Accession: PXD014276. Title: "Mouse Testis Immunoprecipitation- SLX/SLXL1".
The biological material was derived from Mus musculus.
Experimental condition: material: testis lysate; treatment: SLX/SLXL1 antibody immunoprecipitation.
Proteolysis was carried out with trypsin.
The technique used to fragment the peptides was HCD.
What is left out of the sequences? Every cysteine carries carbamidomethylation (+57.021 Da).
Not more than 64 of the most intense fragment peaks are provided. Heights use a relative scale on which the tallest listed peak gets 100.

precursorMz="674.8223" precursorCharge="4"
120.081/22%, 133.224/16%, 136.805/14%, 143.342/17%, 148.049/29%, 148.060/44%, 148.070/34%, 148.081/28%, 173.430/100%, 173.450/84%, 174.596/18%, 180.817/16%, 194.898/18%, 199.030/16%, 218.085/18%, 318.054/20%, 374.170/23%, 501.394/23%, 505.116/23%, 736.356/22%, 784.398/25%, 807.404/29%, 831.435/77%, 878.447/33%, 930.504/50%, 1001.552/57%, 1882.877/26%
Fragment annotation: 831.435 -> y(7); 930.504 -> y(8) +V; 1001.552 -> y(9) +A; 736.356 -> b(6); 807.404 -> b(7) +A; 878.447 -> b(8) +A; 374.170 -> internal PFE; 120.081 -> imm. F
Putative IDs:
1) KFPFESAAADSNEDWAVAAEHYLK, 90%
Modified residues: none
Calculated monoisotopic mass: 2695.2554 Da
Mass error: +1.7 ppm
Matched intensity: 36%
Backbone bonds with an ion: 6 of 23
Species: Mus musculus
Precursor neutral mass: 2695.260 Da
Order not fixed by the main ion series: K1-S6, A9-W15, A18-K24